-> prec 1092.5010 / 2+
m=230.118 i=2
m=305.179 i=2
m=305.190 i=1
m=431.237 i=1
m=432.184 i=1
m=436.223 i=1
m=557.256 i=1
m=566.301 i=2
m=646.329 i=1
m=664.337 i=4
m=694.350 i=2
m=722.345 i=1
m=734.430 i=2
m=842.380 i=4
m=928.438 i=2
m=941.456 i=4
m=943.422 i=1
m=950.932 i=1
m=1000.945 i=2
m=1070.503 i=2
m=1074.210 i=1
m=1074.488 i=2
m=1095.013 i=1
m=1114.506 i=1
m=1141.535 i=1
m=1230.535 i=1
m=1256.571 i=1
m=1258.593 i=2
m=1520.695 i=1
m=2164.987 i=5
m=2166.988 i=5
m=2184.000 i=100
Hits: {"ALTGSYATYDAQ[Deamidated]VSTGYETGK": "90%"}
Mods: deamidation on Q12 | Formula: C95H142N22O37 | Calculated mass: 2182.9906 Da | Precursor error: -1.5 ppm | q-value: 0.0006 | From protein: TonB-dependent receptor (CCNA_01859, A0A0H3C8C8) | Protein positions: 179-199
Ion assignments:
m/z 305.179: y3
m/z 842.380: y8
m/z 941.456: y9
m/z 1070.503: y10
m/z 1141.535: y11
m/z 1256.571: y12
m/z 1520.695: y14
m/z 664.337: b7
m/z 928.438: b9
m/z 1114.506: b11
m/z 646.329: b7-H2O
m/z 2184.000: prec

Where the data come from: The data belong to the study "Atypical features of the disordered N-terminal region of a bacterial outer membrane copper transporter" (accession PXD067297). Species of origin: Caulobacter vibrioides NA1000. Sample details: strain: NA1000; medium: PYE. Proteins were digested with trypsin. Spectra from timsTOF Pro.